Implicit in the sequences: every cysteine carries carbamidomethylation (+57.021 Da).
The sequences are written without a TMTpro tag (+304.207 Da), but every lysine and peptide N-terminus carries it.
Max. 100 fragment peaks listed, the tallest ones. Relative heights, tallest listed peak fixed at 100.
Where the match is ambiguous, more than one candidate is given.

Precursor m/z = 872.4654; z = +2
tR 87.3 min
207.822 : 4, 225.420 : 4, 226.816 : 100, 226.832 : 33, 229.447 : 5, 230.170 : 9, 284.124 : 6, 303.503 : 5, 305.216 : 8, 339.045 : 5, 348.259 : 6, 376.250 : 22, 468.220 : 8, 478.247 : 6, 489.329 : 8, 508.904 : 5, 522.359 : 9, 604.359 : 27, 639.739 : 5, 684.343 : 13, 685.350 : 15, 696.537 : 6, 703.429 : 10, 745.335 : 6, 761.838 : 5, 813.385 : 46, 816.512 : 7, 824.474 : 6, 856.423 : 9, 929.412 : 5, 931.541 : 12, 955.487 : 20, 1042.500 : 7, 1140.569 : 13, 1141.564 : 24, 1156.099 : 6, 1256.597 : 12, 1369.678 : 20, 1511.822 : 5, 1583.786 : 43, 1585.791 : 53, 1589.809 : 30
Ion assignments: 305.216 tag ion, 348.259 a1, 376.250 b1, 468.220 y3-NH3, 489.329 b2, 604.359 b3, 684.343 y6, 703.429 b4, 813.385 y7, 816.512 b5, 931.541 b6, 1140.569 y10
Likeliest peptide: AIDVLDEAGAYFR
Est. probability: 99%
Close rivals: none
Chemical formula: C73[13C]7H123N17[15N]2O24
Calculated mass: 1742.9164 Da
Error: -0.1 ppm
Matched intensity: 28%
Backbone bonds with an ion: 7 of 12
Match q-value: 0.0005
Protein's organism: Bdellovibrio bacteriovorus
Observed mass: 1742.916 Da
Residues the ladder does not order: A8-R13

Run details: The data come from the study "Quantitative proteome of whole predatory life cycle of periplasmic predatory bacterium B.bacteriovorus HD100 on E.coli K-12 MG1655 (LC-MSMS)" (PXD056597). Taxonomy: Bdellovibrio bacteriovorus HD100. The sample: strain: HD100 and K-12 MG1655; material: cell pellet; genotype: wild type; medium: Ca/HEPES buffer. enzyme=trypsin. Analysis was carried out on Orbitrap Fusion Lumos.